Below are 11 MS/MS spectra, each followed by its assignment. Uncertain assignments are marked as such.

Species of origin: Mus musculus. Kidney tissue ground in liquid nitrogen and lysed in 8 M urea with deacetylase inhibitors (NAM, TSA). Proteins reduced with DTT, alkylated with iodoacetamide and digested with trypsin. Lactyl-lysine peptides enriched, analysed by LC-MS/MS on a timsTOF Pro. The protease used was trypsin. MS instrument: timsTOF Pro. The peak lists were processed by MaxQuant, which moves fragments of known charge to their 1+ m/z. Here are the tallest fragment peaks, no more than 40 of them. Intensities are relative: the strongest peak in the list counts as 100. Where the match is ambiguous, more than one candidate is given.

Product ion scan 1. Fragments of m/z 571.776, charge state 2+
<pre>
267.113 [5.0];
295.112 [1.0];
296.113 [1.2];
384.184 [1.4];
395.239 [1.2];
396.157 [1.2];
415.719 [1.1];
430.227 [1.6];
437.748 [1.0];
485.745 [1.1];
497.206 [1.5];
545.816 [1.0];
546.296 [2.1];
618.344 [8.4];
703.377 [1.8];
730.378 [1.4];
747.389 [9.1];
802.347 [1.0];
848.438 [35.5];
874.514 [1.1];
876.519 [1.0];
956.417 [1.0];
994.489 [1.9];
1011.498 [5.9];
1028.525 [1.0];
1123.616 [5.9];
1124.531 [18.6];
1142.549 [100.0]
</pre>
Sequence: MYTEGEAK(hib)K
Estimated probability: 75%
Not ruled out: MYTEGEAKK(hib) (confidence 10%)
The doubt is over which residue is modified.
Source protein: Acylphosphatase-2 (Acyp2, P56375)
Annotation for the leading candidate: y5 at 618.344; y6 at 747.389; y7 at 848.438; y8 at 1011.498; b2 at 295.112; b3 at 396.157; y7-H2O^2 at 415.719; y8-NH3 at 994.489; a2 at 267.113

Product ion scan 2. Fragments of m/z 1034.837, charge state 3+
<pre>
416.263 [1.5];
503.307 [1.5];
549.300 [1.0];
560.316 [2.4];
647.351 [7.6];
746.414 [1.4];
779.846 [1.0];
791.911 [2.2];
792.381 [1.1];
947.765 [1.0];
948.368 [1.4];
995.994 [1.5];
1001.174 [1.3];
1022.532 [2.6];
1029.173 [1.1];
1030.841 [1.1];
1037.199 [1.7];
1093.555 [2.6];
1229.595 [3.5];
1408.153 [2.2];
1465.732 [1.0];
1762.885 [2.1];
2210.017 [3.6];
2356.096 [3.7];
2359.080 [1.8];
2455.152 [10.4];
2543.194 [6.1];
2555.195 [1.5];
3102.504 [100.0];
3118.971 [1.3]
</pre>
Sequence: YTALVDQEEKEDVK(gg)SC(cam)AEFVSGSQLR
Estimated probability: 20%
Not ruled out: YTALVDQEEK(gg)EDVKSC(cam)AEFVSGSQLR (confidence 15%)
The doubt is over which residue is modified.
Annotation for the leading candidate: y3 at 416.263; y5 at 560.316; y6 at 647.351; y7 at 746.414; y9 at 1022.532; y10 at 1093.555; y21 at 2555.195; b14 at 1762.885; b18 at 2210.017; b21 at 2543.194; b24^2 at 1408.153; precursor-NH3^3 at 1029.173; precursor at 3102.504

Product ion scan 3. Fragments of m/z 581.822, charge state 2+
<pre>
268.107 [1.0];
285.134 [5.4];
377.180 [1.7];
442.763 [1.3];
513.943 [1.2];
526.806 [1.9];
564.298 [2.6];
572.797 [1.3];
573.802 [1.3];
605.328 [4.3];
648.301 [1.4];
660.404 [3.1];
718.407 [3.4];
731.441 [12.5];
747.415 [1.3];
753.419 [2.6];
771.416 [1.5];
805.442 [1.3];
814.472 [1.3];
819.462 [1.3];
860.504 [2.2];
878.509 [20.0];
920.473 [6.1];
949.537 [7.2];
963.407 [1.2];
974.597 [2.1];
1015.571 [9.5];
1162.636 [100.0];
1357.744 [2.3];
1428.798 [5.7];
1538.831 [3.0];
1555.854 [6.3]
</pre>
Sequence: FHFASALK(hib)R
Estimated probability: 85%
Elemental formula: C55H83N15O13 | Explained intensity: 71%
Annotation: y5 at 660.404; y6 at 731.441; y7 at 878.509; y8 at 1015.571; b2 at 285.134; y7-H2O at 860.504; precursor at 1162.636; internal FASA at 377.180

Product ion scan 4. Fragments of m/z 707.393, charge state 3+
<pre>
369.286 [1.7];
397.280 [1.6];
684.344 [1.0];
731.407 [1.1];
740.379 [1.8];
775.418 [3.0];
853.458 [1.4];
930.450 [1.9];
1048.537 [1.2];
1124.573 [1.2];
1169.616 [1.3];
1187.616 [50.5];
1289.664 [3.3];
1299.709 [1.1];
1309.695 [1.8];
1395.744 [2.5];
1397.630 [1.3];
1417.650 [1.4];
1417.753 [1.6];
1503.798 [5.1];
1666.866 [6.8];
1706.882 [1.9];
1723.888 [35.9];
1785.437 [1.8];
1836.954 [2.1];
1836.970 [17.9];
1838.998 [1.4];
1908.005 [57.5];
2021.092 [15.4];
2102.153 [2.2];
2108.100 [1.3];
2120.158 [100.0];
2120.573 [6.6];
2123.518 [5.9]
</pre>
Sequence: VLALGYK(hib)ELGHLTHQQAR
Estimated probability: 85%
Elemental formula: C95H154N28O27 | Explained intensity: 73%
Annotation: y6 at 740.379; y7 at 853.458; y11 at 1289.664; y12 at 1503.798; y13 at 1666.866; y14 at 1723.888; y15 at 1836.970; y16 at 1908.005; y17 at 2021.092; b4 at 397.280; a4 at 369.286; precursor at 2120.158

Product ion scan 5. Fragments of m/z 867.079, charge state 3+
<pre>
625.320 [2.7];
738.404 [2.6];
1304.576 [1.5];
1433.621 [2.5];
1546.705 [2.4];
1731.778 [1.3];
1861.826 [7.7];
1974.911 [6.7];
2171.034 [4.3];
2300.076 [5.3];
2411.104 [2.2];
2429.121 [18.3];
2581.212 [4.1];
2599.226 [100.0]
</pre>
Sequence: no reliable match

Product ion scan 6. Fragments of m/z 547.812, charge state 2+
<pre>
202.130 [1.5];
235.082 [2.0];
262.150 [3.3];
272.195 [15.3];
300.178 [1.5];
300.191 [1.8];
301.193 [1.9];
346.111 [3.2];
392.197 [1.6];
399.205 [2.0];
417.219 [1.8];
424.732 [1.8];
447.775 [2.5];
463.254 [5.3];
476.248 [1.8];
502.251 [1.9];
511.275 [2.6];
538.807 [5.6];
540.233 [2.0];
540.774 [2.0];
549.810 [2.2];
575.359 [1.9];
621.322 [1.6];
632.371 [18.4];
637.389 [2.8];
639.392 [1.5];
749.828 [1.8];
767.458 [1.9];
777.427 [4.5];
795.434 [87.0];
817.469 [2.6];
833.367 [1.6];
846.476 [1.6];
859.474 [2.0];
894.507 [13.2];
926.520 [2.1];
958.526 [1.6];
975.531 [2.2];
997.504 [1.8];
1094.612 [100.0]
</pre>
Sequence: K(lac)VYGTVLSR
Estimated probability: 75%
Annotation: y2 at 262.150; y6 at 632.371; y7 at 795.434; y8 at 894.507; b2 at 300.191; b3 at 463.254; b5 at 621.322; y7-H2O at 777.427; a2 at 272.195; precursor-H2O^2 at 538.807; precursor at 1094.612

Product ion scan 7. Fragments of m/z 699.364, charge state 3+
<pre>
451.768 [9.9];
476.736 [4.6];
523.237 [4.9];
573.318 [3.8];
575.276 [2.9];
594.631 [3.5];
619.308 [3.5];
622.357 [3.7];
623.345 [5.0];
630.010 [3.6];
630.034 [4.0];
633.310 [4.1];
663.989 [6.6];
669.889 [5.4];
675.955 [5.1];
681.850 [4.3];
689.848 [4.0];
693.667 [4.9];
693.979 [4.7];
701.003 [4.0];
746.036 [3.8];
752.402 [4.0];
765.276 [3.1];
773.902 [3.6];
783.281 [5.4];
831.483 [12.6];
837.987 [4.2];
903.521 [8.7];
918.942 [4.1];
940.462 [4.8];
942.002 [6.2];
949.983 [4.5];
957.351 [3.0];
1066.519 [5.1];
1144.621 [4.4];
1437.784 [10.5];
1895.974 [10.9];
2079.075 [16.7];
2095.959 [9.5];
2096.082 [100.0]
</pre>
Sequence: TVQQHQMVNQALKEEIK(lac)
Estimated probability: 45%
Not ruled out: TVQQHQMVNQALK(lac)EEIK (confidence 40%)
The doubt is over which residue is modified.
Source protein: BolA-like protein 3 (Bola3, Q8CEI1)
Annotation for the leading candidate: y6 at 831.483; y7^2 at 451.768; y9 at 1144.621; y10^2 at 622.357; y15 at 1895.974; b8^2 at 476.736; b9 at 1066.519; b11^2 at 633.310; b12^2 at 689.848; precursor at 2096.082

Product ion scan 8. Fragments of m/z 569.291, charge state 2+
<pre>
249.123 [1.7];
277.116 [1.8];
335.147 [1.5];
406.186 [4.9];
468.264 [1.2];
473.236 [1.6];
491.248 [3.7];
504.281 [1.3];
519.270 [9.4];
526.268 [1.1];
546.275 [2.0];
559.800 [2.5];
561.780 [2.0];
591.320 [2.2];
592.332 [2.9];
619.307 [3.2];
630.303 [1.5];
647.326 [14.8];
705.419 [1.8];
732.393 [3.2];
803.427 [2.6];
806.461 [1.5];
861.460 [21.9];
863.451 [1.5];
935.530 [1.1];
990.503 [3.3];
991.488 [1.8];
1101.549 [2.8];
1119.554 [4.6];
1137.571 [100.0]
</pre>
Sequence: FEK(hib)QLAC(cam)R
Estimated probability: 90%
Elemental formula: C49H80N14O15S | Explained intensity: 85% | Source protein: 2-oxoadipate dehydrogenase complex component E1 (Dhtkd1, A2ATU0)
Annotation: y2 at 335.147; y3 at 406.186; y4 at 519.270; y5 at 647.326; y6 at 861.460; y7 at 990.503; b2 at 277.116; b3 at 491.248; b4 at 619.307; b5 at 732.393; b6 at 803.427; y5-NH3 at 630.303; b3-H2O at 473.236; a2 at 249.123; precursor at 1137.571

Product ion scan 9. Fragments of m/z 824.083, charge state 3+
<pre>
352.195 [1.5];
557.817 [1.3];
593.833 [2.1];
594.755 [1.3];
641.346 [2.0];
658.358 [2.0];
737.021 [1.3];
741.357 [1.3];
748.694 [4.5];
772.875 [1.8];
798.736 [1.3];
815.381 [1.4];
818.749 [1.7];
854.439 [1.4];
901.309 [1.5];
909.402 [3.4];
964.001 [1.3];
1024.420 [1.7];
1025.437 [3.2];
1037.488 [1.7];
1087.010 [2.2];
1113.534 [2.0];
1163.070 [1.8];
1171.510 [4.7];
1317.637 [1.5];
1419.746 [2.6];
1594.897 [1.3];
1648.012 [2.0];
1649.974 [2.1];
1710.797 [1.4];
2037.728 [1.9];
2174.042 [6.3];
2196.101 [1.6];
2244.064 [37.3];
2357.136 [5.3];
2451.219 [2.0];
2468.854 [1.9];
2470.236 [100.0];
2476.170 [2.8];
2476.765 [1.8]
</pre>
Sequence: IIATFK(hib)HTTSIFDDFAHYEK
Estimated probability: 30%
Annotation: y7 at 909.402; y8 at 1024.420; y9 at 1171.510; y14 at 1710.797; y17^2 at 1087.010; y18 at 2244.064; y18^3 at 748.694; y19 at 2357.136; b10^2 at 593.833; y18-H2O^2 at 1113.534; precursor at 2470.236

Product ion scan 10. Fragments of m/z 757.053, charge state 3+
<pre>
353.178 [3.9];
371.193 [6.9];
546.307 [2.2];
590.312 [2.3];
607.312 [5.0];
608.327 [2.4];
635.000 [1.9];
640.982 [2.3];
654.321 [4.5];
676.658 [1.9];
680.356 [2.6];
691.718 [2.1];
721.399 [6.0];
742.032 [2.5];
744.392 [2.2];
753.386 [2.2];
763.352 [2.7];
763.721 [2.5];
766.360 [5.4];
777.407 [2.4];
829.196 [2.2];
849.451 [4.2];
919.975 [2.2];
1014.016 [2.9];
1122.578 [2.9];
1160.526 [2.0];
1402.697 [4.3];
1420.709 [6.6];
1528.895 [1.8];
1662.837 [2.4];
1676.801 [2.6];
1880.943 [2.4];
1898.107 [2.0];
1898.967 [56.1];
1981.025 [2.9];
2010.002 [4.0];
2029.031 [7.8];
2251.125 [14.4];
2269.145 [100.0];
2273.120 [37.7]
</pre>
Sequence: no peptide assigned

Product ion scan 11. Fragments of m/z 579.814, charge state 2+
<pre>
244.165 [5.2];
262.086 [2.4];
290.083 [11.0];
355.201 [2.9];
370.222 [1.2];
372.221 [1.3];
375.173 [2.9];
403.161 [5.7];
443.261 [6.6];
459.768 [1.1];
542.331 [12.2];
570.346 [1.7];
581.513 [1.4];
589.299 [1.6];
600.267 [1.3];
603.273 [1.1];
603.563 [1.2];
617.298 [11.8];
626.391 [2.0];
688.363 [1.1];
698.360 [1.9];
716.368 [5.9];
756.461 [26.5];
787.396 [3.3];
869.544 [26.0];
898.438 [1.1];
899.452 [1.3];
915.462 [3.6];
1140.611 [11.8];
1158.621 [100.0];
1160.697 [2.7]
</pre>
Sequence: C(cam)EIK(hib)VAQPK
Estimated probability: 90%
Elemental formula: C50H87N13O16S | Explained intensity: 90%
Annotation: y2 at 244.165; y3 at 372.221; y4 at 443.261; y5 at 542.331; y6 at 756.461; y7 at 869.544; b2 at 290.083; b3 at 403.161; b4 at 617.298; b5 at 716.368; b6 at 787.396; b7 at 915.462; y3-NH3 at 355.201; y6-NH3^2 at 370.222; b4-NH3 at 600.267; b5-H2O at 698.360; b7-NH3 at 898.438; a2 at 262.086; a3 at 375.173; a4 at 589.299; precursor at 1158.621